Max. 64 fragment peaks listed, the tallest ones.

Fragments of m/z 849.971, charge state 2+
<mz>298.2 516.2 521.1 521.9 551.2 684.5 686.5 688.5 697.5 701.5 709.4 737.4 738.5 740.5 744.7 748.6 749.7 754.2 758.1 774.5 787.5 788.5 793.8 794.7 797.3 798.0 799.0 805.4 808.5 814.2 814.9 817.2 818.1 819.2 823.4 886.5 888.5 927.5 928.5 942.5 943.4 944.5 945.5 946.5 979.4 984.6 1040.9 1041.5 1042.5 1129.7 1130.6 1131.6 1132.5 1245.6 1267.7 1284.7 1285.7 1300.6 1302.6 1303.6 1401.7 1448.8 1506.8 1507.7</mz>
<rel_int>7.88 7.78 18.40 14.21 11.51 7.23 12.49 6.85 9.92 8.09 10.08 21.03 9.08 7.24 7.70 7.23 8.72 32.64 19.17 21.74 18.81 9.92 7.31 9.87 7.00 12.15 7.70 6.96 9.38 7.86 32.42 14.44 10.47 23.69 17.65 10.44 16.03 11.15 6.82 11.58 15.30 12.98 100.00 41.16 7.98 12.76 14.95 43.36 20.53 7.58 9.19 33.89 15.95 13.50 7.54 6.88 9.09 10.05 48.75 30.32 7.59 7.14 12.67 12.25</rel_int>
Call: LALVGNWGTTGLTYPK[+8.0142] (0.99)
Modified residues: a heavy SILAC label on K16
Molecular formula: C73[13C]6H123N17[15N]2O22
Matched intensity: 46%
Bond coverage: 11 of 15
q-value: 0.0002
Protein: Dysferlin (DYSF, O75923)
Organism: Homo sapiens
Measured neutral mass: 1697.927 Da
Order taken from the database: L1-A2, G11-L12, Y14-K16
Fragment matches: 298.2 b3, 516.2 y4, 551.2 b6-17, 686.5 y6, 701.5 y13(2+), 737.4 b7-17, 738.5 b7-17 13C, 758.1 y14(2+), 787.5 y7, 788.5 y7 13C, 888.5 y8, 927.5 y9-18, 945.5 y9, 946.5 y9 13C, 1131.6 y10, 1132.5 y10 13C, 1245.6 y11, 1267.7 b13-17, 1284.7 b13, 1302.6 y12, 1303.6 y12 13C, 1401.7 y13

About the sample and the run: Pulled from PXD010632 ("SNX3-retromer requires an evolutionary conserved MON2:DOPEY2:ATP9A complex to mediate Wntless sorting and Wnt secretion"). The sample analysed here came from Homo sapiens. Sample details: strain: RPE-1; material: cell lysate; extract: GFP nanotrap immunoprecipitation; silac channels: GFP (light), GFP-SNX3 (medium), GFP-SNX12 (heavy). The peptides result from digestion with trypsin. The peptide ions were fragmented by CID; the mass spectrometer was LTQ Orbitrap Velos. Fragment masses are of low resolution, good to about 0.5 m/z.